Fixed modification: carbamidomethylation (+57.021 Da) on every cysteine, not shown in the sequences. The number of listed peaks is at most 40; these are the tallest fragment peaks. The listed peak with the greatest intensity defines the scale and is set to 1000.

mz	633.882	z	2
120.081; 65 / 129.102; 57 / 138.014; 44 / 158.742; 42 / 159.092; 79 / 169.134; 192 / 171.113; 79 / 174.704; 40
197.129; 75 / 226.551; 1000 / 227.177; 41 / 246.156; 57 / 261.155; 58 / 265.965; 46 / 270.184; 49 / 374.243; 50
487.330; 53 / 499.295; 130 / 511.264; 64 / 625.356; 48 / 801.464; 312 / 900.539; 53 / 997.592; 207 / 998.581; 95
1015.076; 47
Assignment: LGVPVWQLLGGK (confidence 99%)
Theoretical neutral mass: 1265.7496 Da; Cleavages seen: 7 of 11; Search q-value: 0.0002; Order not shown by the fragments: L1-G2, W6-Q7, G10-K12
Labelled peaks:
120.081; 65 = none / 129.102; 57 = y1-H2O / 138.014; 44 = none / 158.742; 42 = none / 159.092; 79 = imm(W) / 169.134; 192 = none / 171.113; 79 = b2 / 174.704; 40 = none
197.129; 75 = none / 226.551; 1000 = none / 227.177; 41 = none / 246.156; 57 = none / 261.155; 58 = y3 / 265.965; 46 = none / 270.184; 49 = b3 / 374.243; 50 = y4
487.330; 53 = y5 / 499.295; 130 = y9++ / 511.264; 64 = none / 625.356; 48 = none / 801.464; 312 = y7 / 900.539; 53 = y8 / 997.592; 207 = y9 / 998.581; 95 = none
1015.076; 47 = none

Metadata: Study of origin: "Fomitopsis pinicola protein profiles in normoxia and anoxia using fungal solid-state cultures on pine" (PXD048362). The sample was obtained from Fomitopsis pinicola. Proteins run briefly into SDS-PAGE, excised as a single band, trypsin digested; peptides analysed by LC-MS/MS on an Orbitrap (Q-Exactive HF / Exploris 480). Peptides were produced with trypsin as the protease. MS instrument: Orbitrap Exploris 480.